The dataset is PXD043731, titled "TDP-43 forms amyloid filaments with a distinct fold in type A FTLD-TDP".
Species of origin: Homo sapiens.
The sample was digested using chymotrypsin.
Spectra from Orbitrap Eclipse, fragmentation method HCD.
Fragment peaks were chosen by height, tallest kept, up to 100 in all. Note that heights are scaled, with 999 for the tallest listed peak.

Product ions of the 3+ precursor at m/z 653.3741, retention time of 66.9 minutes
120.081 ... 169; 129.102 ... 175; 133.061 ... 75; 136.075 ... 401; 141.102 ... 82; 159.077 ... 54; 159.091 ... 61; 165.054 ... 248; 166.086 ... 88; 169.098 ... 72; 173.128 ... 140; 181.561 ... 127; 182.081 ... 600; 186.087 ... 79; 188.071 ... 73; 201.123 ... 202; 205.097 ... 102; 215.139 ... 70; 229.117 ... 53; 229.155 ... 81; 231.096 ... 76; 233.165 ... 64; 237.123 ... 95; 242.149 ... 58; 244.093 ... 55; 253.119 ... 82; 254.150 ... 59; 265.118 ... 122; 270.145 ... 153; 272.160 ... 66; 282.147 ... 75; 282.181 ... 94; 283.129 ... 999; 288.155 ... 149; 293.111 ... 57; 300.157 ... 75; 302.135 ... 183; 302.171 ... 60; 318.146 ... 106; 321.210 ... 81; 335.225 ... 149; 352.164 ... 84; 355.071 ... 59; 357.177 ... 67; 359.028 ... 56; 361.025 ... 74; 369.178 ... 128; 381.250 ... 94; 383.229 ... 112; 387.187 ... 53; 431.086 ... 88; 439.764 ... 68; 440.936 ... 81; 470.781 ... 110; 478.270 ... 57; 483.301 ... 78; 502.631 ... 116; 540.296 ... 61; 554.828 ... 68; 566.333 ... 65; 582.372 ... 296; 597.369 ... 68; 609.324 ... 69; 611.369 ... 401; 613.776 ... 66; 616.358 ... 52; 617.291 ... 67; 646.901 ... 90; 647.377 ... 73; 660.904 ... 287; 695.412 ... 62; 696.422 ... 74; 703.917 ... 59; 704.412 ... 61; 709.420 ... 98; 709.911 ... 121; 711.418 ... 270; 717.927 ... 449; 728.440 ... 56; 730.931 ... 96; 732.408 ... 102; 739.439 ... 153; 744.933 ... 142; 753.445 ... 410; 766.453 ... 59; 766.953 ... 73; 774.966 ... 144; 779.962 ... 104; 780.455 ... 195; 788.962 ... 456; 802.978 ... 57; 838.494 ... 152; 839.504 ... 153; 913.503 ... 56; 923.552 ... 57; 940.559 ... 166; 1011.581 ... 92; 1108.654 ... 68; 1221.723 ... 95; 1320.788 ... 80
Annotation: y1 = 182.08, y2 = 283.13, b4 = 483.30, b5 = 582.37, b6 = 711.42, b7 = 839.50, b8 = 940.56, b8++ = 470.78, b10 = 1108.65, b10++ = 554.83, b11 = 1221.72, b11++ = 611.37, b12 = 1320.79, b12++ = 660.90, b13++ = 717.93, b14++ = 753.45, b15++ = 788.96, b16++ = 838.49, y2-H2O = 265.12, b2-NH3++ = 120.08, b13-NH3++ = 709.42, b14-NH3++ = 744.93, b15-H2O++ = 779.96, b15-NH3++ = 780.46, precursor-H2O+++ = 647.38, int PA-CO = 141.10, int PA = 169.10, int VT-CO = 173.13, int NA = 186.09, int VT = 201.12, int VE = 229.12, int AAV = 242.15, int AVT-H2O = 254.15, int TPA = 270.15, int AVT = 272.16, int PAL = 282.18, int PALV = 381.25, int TPAL = 383.23, int PALVNA = 566.33, Imm-Y = 136.08
Sequence: VRNLVEKTPALVNAAVTY (confidence 99%)
Share of listed intensity explained: 60%
Bonds covered: 13 of 17
Order taken from the database: V1-L4, P9-A10